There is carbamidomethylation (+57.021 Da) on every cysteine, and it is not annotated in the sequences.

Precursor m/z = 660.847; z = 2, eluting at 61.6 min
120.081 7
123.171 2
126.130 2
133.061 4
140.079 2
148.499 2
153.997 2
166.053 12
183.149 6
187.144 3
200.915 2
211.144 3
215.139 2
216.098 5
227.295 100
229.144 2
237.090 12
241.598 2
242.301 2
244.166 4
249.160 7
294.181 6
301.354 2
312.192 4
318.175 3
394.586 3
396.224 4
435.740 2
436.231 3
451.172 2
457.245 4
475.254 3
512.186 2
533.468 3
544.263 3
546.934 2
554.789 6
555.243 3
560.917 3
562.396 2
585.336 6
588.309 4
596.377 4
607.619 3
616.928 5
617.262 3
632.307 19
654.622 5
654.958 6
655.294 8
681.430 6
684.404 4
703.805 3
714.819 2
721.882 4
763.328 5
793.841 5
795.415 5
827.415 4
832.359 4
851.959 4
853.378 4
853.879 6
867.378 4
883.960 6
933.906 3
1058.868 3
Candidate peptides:
* LTPITYPQGLAM[Oxidation] [65%]
Precursor neutral mass: 1319.679 Da
Peak assignments:
* 166.053 = y1
* 187.144 = a2
* 215.139 = b2
* 237.090 = y2
* 294.181 = b3-H2O
* 312.192 = b3
* 632.307 = y6

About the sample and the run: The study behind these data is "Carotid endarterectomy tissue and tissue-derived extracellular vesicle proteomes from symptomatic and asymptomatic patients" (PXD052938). The biological source of the sample is Homo sapiens. Carotid endarterectomy specimens from symptomatic and asymptomatic patients were dissected into the maximally diseased plaque zone and adjacent marginal zones. Extracellular vesicles were isolated from each region and profiled by label-free proteomics alongside a subset of intact tissues. The aim is to see how the plaque vesicle proteome differs by symptom status and tissue region. The digestion used trypsin. The instrument was Orbitrap Exploris 480, and the fragmentation method was HCD.